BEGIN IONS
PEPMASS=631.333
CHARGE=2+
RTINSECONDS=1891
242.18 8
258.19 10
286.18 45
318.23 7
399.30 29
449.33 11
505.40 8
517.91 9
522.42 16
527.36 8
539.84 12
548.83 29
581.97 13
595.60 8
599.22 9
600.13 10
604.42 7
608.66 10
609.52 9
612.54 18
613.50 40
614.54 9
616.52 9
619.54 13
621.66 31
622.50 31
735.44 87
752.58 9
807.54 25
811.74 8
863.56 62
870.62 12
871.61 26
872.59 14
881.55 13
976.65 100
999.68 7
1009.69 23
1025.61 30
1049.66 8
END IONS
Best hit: VWIKPGAEQSF (confidence 0.99)
PTMs: none; Chemical formula: C60H88N14O16; Monoisotopic mass: 1260.6503 Da; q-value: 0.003
Fragment assignments: 258.19 (a2), 286.18 (b2), 399.30 (b3), 505.40 (b9^2+), 527.36 (b4), 581.97 (y10^2+), 735.44 (y7), 752.58 (b7), 863.56 (y8), 881.55 (b8), 976.65 (y9), 1009.69 (b9)

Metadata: Taxon: Homo sapiens. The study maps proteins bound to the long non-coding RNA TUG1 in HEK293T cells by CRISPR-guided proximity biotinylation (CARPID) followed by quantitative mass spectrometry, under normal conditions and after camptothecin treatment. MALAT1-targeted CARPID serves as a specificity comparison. Conditions of this sample: strain: HEK293T; material: cells; treatment: bait: MALAT1-targeting guide RNA; method: CARPID proximity labelling, LC-MS/MS. Enzyme used for proteolysis: trypsin. Fragment tolerance: 0.5 m/z.